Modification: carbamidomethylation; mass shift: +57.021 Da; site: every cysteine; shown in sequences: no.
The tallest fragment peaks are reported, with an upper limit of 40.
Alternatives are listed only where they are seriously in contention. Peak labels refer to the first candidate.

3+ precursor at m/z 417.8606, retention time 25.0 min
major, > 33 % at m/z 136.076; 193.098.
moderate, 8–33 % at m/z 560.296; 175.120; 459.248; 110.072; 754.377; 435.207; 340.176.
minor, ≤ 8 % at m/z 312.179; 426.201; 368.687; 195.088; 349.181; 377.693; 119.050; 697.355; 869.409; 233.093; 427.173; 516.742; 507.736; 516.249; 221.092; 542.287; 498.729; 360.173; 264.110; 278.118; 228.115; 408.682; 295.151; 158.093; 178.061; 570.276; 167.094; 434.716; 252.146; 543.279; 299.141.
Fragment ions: 110.07 is immonium H; 136.08 is immonium Y; 158.09 is y1-NH3; 167.09 is GH-CO internal; 175.12 is y1; 193.10 is a2; 195.09 is GH internal; 221.09 is b2; 295.15 is y2-NH3; 312.18 is y2; 340.18 is y5-H2O 2+; 349.18 is y5 2+; 368.69 is y6-H2O 2+; 377.69 is y6 2+; 426.20 is y7-NH3 2+; 434.72 is y7 2+; 459.25 is y3; 507.74 is y8-NH3 2+; 516.25 is y8 2+; 542.29 is y4-H2O; 560.30 is y4; 697.36 is y5; 754.38 is y6
Assignment: GYYNGHTFHR
Probability correct: 99%
Next best: nothing close
Modifications: none | Calculated mass: 1250.5581 Da | Intensity explained: 85% | From protein: Peptidylprolyl isomerase domain and WD repeat-containing protein 1 (PPWD1, Q96BP3) | Position in protein: 526-535 | Measured neutral mass: 1250.560 Da | Residues the ladder does not order: G1-Y2

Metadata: The sample was taken from Homo sapiens. Fragmentation | HCD.